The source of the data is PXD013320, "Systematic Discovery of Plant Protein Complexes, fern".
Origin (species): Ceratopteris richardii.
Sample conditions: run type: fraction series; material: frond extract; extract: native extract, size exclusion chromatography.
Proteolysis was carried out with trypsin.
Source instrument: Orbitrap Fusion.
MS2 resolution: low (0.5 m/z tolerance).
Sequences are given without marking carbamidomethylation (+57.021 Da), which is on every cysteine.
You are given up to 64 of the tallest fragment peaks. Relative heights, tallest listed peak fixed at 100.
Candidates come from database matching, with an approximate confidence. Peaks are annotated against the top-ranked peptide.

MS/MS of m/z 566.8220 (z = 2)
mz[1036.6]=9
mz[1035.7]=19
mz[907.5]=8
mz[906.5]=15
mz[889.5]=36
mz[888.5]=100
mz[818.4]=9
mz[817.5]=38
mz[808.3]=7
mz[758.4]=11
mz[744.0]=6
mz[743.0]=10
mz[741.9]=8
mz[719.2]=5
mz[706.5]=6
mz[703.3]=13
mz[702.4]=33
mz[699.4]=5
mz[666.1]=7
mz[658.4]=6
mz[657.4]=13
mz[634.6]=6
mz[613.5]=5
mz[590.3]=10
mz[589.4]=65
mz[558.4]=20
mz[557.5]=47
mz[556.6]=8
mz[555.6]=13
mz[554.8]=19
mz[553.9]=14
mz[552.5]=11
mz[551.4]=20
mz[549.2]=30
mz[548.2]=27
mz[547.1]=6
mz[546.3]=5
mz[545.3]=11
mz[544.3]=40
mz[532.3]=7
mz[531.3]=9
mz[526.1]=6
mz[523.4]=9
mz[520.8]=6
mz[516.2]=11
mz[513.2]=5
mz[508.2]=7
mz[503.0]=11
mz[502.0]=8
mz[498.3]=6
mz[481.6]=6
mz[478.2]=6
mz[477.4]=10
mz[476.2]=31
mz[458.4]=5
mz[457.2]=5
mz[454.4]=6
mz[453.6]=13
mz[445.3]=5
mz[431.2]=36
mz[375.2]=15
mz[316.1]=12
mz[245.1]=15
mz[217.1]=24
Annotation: 217.1 -> a2; 245.1 -> b2; 316.1 -> b3; 375.2 -> y3; 431.2 -> b4; 476.2 -> y4; 477.4 -> y4 M+1; 544.3 -> b5; 545.3 -> b5 M+1; 557.5 -> precursor-H2O^2+; 589.4 -> y5; 590.3 -> y5 M+1; 657.4 -> b6; 658.4 -> b6 M+1; 702.4 -> y6; 703.3 -> y6 M+1; 758.4 -> b7; 817.5 -> y7; 818.4 -> y7 M+1; 888.5 -> y8; 889.5 -> y8 M+1; 1035.7 -> y9; 1036.6 -> y9 M+1
Best hit: PFADIITSIR - 99%
Modifications: none
Chemical formula: C52H85N13O15
Calculated mass: 1131.6288 Da
Precursor mass error: +0.6 ppm
Intensity explained: 61%
Cleavages seen: 7 of 9
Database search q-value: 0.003
Precursor neutral mass: 1131.629 Da
Order not shown by the fragments: S8-R10